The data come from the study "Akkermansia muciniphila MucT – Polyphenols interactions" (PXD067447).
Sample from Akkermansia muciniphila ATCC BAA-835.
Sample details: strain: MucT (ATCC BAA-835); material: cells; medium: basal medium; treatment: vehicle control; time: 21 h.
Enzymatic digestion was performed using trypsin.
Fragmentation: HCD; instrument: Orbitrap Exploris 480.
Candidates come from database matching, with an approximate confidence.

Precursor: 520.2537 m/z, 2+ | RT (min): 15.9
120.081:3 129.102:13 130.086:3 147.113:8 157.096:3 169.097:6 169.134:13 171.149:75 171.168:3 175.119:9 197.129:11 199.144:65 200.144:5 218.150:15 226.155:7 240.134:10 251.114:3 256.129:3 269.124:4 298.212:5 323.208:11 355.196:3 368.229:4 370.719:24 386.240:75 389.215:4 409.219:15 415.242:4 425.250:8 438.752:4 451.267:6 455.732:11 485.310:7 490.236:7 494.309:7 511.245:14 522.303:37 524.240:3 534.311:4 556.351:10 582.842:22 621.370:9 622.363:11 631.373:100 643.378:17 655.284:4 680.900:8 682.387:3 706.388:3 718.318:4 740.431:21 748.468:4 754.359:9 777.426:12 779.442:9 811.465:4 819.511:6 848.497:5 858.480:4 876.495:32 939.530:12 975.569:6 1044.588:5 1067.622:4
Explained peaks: 175.12 = y1, 409.22 = y3, 524.24 = y4, 655.28 = y5, 754.36 = y6, 455.73 = y7²⁺, 718.32 = b6, 269.12 = b2-NH3, 511.25 = parent-H2O²⁺, 120.08 = imm. F
Peptide call: ERVMDSFR - 0.90
Formula: C43H70N14O14S | Theoretical neutral mass: 1038.4917 Da | Error: +1.1 ppm | Bond coverage: 7 of 7 | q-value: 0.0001 | From protein: RNA helicase (Amuc_0452, B2UNH8) | Precursor neutral mass: 1038.493 Da | Residues the ladder does not order: none
Probably mixed in: VVVPPKGAAPSAVPAAK/3 at m/z 520.32, with 147.11 = y1, 199.14 = b2, 218.15 = y2, 298.21 = b3, 386.24 = y4, 485.31 = y5, 643.38 = y7, 740.43 = y8, 748.47 = b8, 811.47 = y9, 819.51 = b9, 939.53 = y11, 1067.62 = y12